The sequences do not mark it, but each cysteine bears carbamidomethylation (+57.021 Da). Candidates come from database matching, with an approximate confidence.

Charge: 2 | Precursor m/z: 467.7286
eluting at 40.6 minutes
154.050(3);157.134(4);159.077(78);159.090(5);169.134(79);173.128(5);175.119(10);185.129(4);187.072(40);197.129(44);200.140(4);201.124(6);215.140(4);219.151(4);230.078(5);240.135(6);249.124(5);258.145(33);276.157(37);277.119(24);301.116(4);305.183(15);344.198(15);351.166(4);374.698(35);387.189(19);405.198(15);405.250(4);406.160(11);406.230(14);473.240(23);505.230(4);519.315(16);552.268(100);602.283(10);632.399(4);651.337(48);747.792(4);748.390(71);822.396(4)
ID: GEPVFEEK
Estimated confidence: very high
Could also be: none
Molecular formula: C42H63N9O15 | Precursor mass error: -1.8 ppm | Bonds covered: 5 of 7 | Protein: PsbP C-terminal domain-containing protein (THAPSDRAFT_7906, B8C7V4) | Order taken from the database: G1-E2, E7-K8
Peak assignments:
ion	m/z
y2+	276.157
y3+	405.198
y4+	552.268
y5+	651.337
y6+	748.390
y6++	374.698
b2+	187.072
y2-H2O+	258.145
y3-H2O+	387.189
a2+	159.077
int. PV-CO	169.134
int. PV	197.129
int. FE-CO	249.124
int. FE	277.119
int. PVF	344.198
int. FEE	406.160
int. EPVF	473.240
int. VFEE	505.230
int. PVFEE	602.283

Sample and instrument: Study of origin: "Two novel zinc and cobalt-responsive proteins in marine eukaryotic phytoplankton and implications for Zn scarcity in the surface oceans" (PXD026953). Log-phase biomass pooled from duplicate cultures; SDS/HEPES lysis, DTT/iodoacetamide, magnetic bead (SP3-like) cleanup, overnight trypsin digestion; reverse-phase LC-MS/MS on a Q Exactive, technical triplicate injections, spectral counting. Sample conditions: organism: Thalassiosira pseudonana; strain: CCMP1335; material: whole cells; treatment: cobalt added (no zinc); time: log phase; medium: EDTA-buffered trace metal seawater medium. Protein cleavage by trypsin. Spectra from Q Exactive.